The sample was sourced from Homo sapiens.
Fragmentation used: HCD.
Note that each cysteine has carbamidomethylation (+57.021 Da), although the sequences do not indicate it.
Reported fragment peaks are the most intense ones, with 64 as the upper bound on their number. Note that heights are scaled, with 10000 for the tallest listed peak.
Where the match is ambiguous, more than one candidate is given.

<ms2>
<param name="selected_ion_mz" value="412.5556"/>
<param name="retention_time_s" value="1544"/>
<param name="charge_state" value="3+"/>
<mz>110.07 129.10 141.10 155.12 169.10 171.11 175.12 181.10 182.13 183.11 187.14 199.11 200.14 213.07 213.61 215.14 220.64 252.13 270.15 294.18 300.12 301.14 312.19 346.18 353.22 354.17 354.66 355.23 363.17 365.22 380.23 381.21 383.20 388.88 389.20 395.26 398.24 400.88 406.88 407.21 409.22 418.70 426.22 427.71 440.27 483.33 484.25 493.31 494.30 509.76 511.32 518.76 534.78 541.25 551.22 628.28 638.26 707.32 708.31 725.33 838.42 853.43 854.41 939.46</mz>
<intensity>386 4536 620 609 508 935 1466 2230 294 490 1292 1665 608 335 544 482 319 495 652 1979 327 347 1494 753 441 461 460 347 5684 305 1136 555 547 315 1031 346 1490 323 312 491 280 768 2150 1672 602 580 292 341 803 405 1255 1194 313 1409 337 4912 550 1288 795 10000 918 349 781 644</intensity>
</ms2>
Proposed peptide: KAPTLPSDNHR [99%]
Monoisotopic mass: 1234.6418 Da; Explained intensity: 76%; From protein: Ataxin-1 (ATXN1, P54253); Location: 29-39; Taxon: Homo sapiens; Measured neutral mass: 1234.645 Da
Identified fragments: immonium H = 110.07 | internal-AP-CO = 141.10 | internal-AP = 169.10 | internal-PT-CO = 171.11 | y1 = 175.12 | internal-PT-H2O = 181.10 | b2-H2O = 182.13 | b2-NH3 = 183.11 | internal-TL-CO = 187.14 | internal-PT = 199.11 | b2 = 200.14 | y3++ = 213.61 | internal-TL = 215.14 | internal-APT-H2O = 252.13 | internal-APT = 270.15 | internal-PTL-H2O = 294.18 | internal-PSD = 300.12 | internal-PTL = 312.19 | y9+++ = 346.18 | y6-H2O++ = 354.17 | y6-NH3++ = 354.66 | y6++ = 363.17 | b4-H2O = 380.23 | b4-NH3 = 381.21 | b4 = 398.24 | p-NH3+++ = 406.88 | y3 = 426.22 | a5 = 483.33 | b5-H2O = 493.31 | b5-NH3 = 494.30 | y9-H2O++ = 509.76 | b5 = 511.32 | y9++ = 518.76 | y4 = 541.25 | internal-PSDNH = 551.22 | y5 = 628.28 | y6-H2O = 707.32 | y6 = 725.33 | y7 = 838.42 | y8 = 939.46